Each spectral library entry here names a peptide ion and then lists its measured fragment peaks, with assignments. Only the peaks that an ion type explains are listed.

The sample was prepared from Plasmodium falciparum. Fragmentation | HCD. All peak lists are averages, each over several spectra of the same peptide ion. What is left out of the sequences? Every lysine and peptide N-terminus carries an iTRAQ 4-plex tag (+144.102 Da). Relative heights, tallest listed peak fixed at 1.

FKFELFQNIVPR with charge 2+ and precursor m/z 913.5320
[145.108,0.67] [cleaved tag] [175.119,0.44] [y1] [255.145,0.41] [y2-NH3] [272.172,0.95] [y2] [371.241,0.28] [y3] [564.376,0.48] [b2]
[598.367,0.34] [y5] [614.854,0.50] [b7++] [671.875,1.00] [b8++] [683.452,0.21] [a3] [711.447,0.27] [b3] [726.426,0.23] [y6]
[728.411,0.23] [b9++] [767.950,0.30] [y11++] [840.488,0.53] [b4] [873.496,0.48] [y7] [905.029,0.33] [precursor-NH3++] [953.575,0.29] [b5]
[986.578,0.59] [y8] [1100.636,0.19] [b6] [1115.622,0.55] [y9] [1262.691,0.76] [y10] [1342.743,0.28] [b8] [1534.893,0.28] [y11]
Conf.: secure

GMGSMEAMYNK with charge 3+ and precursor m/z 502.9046
[102.056,0.18] [immonium E] [104.053,0.26] [immonium M] [136.077,0.96] [immonium Y] [145.109,0.30] [cleaved tag] [291.217,1.00] [y1] [388.235,0.15] [y2-NH3]
[390.197,0.08] [b3] [405.261,0.51] [y2] [459.219,0.19] [b4-H2O] [477.229,0.25] [b4] [568.326,0.32] [y3] [590.260,0.09] [b5-H2O]
[608.271,0.12] [b5] [699.368,0.06] [y4] [737.315,0.30] [b6] [808.352,0.17] [b7]
Conf.: secure

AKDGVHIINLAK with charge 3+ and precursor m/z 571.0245
[110.071,0.17] [immonium H] [145.109,0.23] [cleaved tag] [291.215,0.69] [y1] [302.189,0.17] [b3++] [362.252,0.54] [y2] [380.234,0.08] [b5++]
[448.763,1.00] [b6++] [475.336,0.29] [y3] [505.306,0.33] [b7++] [561.849,0.15] [b8++] [565.352,0.12] [precursor-NH3+++] [589.379,0.84] [y4]
[603.370,0.46] [b3] [618.869,0.27] [b9++] [660.392,0.16] [b4] [675.412,0.07] [b10++] [702.463,0.85] [y5] [731.466,0.22] [a5]
[759.461,0.67] [b5] [815.547,0.21] [y6] [896.521,0.10] [b6]
Conf.: secure